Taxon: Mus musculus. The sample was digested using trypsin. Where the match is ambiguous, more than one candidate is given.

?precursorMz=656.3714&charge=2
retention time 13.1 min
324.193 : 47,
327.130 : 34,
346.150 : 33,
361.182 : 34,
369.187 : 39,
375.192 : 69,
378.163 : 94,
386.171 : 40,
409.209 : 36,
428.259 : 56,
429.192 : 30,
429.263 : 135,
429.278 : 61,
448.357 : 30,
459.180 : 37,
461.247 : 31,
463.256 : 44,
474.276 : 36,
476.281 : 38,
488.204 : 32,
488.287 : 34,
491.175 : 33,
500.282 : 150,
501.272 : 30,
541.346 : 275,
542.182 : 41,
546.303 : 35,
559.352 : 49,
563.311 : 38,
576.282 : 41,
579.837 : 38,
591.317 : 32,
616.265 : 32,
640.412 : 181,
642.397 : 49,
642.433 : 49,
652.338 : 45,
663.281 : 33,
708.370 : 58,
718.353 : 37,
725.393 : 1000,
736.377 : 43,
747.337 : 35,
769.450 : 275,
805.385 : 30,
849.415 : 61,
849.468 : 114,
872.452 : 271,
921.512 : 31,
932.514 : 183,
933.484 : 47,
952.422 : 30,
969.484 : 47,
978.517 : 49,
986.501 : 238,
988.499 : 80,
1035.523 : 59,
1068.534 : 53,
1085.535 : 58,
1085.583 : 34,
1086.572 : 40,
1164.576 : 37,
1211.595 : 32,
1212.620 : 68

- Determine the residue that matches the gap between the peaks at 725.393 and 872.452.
  Peak-to-peak difference 147.059; matches phenylalanine (F), residue mass 147.068.

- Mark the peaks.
  500.282,y4
725.393,y6
872.452,y7
986.501,y8
1085.583,y9
708.370,y6-NH3
969.484,y8-NH3
1068.534,y9-NH3
591.317,y10-NH3++

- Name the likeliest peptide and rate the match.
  {"LLVNFPQPVER": "confident, 99%"}
Probable co-eluting peptide: VDYYEVLGVPR/2 at m/z 655.34, with b3 378.163, y4 428.259, y5 541.346, y6 640.412, y7 769.450, y8 932.514